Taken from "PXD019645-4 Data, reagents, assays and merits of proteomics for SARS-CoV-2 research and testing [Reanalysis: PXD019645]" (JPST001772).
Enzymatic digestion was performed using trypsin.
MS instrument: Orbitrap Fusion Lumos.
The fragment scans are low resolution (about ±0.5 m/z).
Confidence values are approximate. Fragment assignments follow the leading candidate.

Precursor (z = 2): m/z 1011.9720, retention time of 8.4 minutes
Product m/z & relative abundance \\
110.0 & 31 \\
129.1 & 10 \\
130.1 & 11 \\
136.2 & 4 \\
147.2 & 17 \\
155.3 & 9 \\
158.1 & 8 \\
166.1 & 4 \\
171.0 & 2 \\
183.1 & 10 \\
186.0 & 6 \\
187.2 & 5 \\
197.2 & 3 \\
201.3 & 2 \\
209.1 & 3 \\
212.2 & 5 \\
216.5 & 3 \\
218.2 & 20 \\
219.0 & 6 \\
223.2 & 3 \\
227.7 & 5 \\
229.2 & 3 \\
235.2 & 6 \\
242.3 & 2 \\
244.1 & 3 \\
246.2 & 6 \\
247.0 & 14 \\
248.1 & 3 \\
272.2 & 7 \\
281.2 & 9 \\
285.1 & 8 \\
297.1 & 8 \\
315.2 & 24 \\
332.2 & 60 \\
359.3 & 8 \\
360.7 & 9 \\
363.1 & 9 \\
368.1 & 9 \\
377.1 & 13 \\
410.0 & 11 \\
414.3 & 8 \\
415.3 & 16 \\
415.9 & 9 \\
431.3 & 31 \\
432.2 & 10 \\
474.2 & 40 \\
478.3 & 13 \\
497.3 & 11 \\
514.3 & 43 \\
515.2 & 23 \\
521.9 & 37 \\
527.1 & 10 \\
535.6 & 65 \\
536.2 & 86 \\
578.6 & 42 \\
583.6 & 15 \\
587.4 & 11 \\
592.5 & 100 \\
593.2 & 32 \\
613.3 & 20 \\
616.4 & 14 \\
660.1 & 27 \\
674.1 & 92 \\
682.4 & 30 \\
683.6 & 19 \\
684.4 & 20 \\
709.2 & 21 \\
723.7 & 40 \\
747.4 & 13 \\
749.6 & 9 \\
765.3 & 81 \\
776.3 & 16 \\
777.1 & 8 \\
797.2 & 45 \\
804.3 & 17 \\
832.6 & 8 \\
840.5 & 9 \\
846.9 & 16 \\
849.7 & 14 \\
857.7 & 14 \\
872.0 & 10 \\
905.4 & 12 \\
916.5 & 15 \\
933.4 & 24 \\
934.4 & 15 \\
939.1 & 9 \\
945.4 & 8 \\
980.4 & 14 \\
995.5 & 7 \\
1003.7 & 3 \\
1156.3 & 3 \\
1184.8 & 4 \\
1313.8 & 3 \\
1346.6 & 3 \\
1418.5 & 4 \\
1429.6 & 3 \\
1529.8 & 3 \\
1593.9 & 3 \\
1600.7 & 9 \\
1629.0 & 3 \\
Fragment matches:
mz,ion
147.2,y1 +K
218.2,y2 +A
332.2,y3 +N
431.3,y4 +V
840.5,y7 +YVM(ox)
272.2,b2 +DR
359.3,b3 +S
474.2,b4 +D
747.4,b6 +C(cam)L
804.3,b7 +G
933.4,b8 +E
592.5,b10 2+ +HL
1346.6,b11 +Y
674.1,b11 2+
797.2,b13 2+ +VM(ox)
939.1,b16 2+ +VNA
129.1,y1-H2O
130.1,y1-NH3
315.2,y3-NH3
414.3,y4-NH3
244.1,a2
776.3,a7
905.4,a8
110.0,immonium H
136.2,immonium Y
432.2,y4 isotope
934.4,b8 isotope
Putative peptide: DRSDC(cam)LGEHLYVM(ox)VNAK (0.99)
PTMs: carbamidomethylation on C5 and oxidation on M13 | Molecular formula: C84H135N25O29S2 | Explained intensity: 38% | Cleavages seen: 12 of 16 | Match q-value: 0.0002 | Stretches of unproven order: D1-R2, C5-L6, H9-L10, V12-M13